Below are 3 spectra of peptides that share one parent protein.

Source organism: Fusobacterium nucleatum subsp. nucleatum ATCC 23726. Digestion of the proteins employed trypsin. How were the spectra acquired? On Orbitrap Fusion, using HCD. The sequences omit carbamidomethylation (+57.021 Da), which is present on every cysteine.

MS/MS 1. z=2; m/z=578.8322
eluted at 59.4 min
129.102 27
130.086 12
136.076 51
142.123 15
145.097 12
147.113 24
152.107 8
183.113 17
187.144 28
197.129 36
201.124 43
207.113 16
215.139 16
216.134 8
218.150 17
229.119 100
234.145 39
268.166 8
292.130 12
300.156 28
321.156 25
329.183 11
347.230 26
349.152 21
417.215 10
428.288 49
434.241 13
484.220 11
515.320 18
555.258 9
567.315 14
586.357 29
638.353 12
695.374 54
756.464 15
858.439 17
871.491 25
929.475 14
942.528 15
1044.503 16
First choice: LTADGIASPIAK
ID confidence: 99%
Also possible: none close
Ions assigned: 129.102 y1-H2O+, 130.086 y1-NH3+, 147.113 y1+, 187.144 a2+, 197.129 b2-H2O+, 201.124 y2-NH3+, 215.139 b2+, 218.150 y2+, 268.166 b3-H2O+, 329.183 internal GIAS, 428.288 y4+, 515.320 y5+, 586.357 y6+, 756.464 y8+, 871.491 y9+, 942.528 y10+
Further peaks fit a co-eluting peptide: IDAYGAGYISK/2 at m/z 579.30, with 229.119 b2+, 234.145 y2+, 300.156 b3+, 347.230 y3+, 567.315 y5+, 638.353 y6+, 695.374 y7+, 858.439 y8+, 929.475 y9+, 1044.503 y10+

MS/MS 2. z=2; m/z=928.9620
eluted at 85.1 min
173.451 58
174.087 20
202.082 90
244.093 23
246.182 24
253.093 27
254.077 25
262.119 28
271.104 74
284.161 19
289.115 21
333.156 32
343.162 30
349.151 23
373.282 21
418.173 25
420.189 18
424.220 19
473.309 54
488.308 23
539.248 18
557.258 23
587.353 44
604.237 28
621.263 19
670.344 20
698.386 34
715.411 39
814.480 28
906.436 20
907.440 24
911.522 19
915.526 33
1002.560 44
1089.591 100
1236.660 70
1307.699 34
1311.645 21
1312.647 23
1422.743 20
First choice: NSSFNAFSSTVQNGGLVK
ID confidence: 99%
Also possible: none close
Ions assigned: 174.087 a2+, 202.082 b2+, 246.182 y2+, 262.119 internal FN, 271.104 b3-H2O+, 289.115 b3+, 333.156 internal FNA, 349.151 internal SFN, 418.173 b4-H2O+, 420.189 internal SFNA, 473.309 y5+, 587.353 y6+, 604.237 b6-NH3+, 621.263 b6+, 698.386 y7-NH3+, 715.411 y7+, 814.480 y8+, 915.526 y9+, 1002.560 y10+, 1089.591 y11+, 1236.660 y12+, 1307.699 y13+

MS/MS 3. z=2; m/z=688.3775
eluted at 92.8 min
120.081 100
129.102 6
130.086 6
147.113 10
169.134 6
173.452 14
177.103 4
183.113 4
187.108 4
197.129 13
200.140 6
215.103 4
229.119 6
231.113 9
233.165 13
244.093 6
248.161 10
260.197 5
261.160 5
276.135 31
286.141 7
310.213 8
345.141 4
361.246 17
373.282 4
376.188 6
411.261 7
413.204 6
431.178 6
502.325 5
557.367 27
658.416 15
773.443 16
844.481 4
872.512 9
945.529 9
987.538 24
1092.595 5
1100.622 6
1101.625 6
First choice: AGFLDVDTPVLTK
ID confidence: 99%
Also possible: none close
Ions assigned: 120.081 imm F, 129.102 y1-H2O+, 130.086 y1-NH3+, 147.113 y1+, 169.134 internal PV-CO, 187.108 internal DV-CO, 197.129 internal PV, 215.103 internal DV, 229.119 internal LD, 233.165 internal FL-CO, 248.161 y2+, 261.160 internal FL, 276.135 b3+, 310.213 internal PVL, 361.246 y3+, 376.188 internal FLD, 411.261 internal TPVL, 413.204 internal VDTP, 431.178 internal DVDT, 557.367 y5+, 658.416 y6+, 773.443 y7+, 872.512 y8+, 987.538 y9+, 1100.622 y10+, 1101.625 y10+ iso1
Further peaks fit a co-eluting peptide: GDIFTNEVEIIK/2 at m/z 689.37, with 260.197 y2+, 286.141 b3+, 373.282 y3+, 502.325 y4+, 844.481 y7+, 945.529 y8+, 1092.595 y9+

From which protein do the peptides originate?
Aspartate--tRNA ligase (aspS, Q8RGJ4).

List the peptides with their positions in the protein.
AGFLDVDTPVLTK (161-173), NSSFNAFSSTVQNGGLVK (308-325), LTADGIASPIAK (362-373).

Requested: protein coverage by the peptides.
43 of 592 residues (7%).